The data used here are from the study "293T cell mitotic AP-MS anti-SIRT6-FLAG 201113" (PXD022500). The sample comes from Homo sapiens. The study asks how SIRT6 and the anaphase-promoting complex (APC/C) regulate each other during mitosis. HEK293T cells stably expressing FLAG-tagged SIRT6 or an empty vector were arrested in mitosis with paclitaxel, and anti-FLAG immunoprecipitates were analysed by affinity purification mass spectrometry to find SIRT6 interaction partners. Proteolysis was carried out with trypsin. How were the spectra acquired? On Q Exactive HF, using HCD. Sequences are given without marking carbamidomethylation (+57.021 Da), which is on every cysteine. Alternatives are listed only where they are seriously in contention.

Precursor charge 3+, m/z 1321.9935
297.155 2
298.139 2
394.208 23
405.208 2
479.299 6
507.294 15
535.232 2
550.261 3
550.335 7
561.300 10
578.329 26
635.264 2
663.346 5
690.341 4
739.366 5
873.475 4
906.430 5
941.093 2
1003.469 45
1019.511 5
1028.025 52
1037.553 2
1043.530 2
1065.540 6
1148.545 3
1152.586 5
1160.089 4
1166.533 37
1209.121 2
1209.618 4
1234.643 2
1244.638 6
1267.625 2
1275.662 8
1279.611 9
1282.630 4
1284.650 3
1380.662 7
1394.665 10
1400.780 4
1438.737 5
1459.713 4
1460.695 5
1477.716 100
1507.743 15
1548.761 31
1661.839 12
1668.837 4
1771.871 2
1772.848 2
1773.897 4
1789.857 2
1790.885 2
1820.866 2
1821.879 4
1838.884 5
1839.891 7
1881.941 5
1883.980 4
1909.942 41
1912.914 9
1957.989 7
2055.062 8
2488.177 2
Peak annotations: y_3 +TER 405.208, y_5 +GV 561.300, y_6 +E 690.341, y_8 +SE 906.430, y_9 +P 1003.469, y_12 +TIY 1380.662, y_13 +P 1477.716, y_13++ 739.366, y_14 +A 1548.761, y_15 +L 1661.839, y_18 +PAQ 1957.989, y_19 +P 2055.062, y_19++ 1028.025, b_6 635.264, b_11 1166.533, b_12 +L 1279.611, b_13 +D 1394.665, b_14 +L 1507.743, b_17 +PSF 1838.884, b_18 +A 1909.942, y_13-H2O 1459.713, y_13-NH3 1460.695, y_16-H2O 1771.871, y_16-NH3 1772.848, y_19-NH3++ 1019.511, b_11-H2O 1148.545, b_17-H2O 1820.866, b_20-H2O++ 1043.530, b_35-H2O++ 1821.879, a_18 1881.941, int. PAQ 297.155, int. PPAQ 394.208, int. PPAQL 507.294, int. PSHLD 550.261, int. PPAQLA 578.329, int. PSHLDL 663.346, b_17 isotope 1839.891
Best match: AAVDDYPLPSHLDLPSFAPPAQLAPTIYPSEEGVTER
How sure: probable, 90%
Mods: none | Mass error: +0.2 ppm | Intensity explained: 83% | Backbone bonds with an ion: 17 of 36 | Protein: Autophagy-related protein 2 homolog A (ATG2A, Q2TAZ0) | Residues: 995-1031 | Measured neutral mass: 3962.959 Da